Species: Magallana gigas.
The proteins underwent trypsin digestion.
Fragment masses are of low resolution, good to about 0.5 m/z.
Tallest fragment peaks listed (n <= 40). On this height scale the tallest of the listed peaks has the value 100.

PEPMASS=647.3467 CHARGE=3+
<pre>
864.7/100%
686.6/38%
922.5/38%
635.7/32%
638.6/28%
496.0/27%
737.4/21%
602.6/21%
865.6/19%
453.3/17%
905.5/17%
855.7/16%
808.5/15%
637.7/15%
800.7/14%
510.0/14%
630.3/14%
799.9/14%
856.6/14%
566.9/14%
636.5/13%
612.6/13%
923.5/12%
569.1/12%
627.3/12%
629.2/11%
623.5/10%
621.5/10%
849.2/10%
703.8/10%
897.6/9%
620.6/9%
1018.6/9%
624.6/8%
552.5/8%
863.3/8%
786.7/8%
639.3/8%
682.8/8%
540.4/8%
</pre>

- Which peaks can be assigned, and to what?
  737.4 y(6) | 808.5 y(7) | 922.5 y(8) | 686.6 y(13)^2 | 496.0 y(14)^3 | 799.9 y(15)^2 | 864.7 y(16)^2 | 905.5 b(9) | 453.3 b(9)^2 | 1018.6 b(10) | 510.0 b(10)^2 | 566.9 b(11)^2 | 602.6 b(12)^2 | 897.6 b(17)^2 | 923.5 y(8) 13C

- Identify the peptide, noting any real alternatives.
  LVENIAGHAINASDFLQK
Probability correct: 0.99

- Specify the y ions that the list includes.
  y6, y7, y8, y13, y14, y15 and y16.

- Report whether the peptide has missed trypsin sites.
  Missed sites: 0.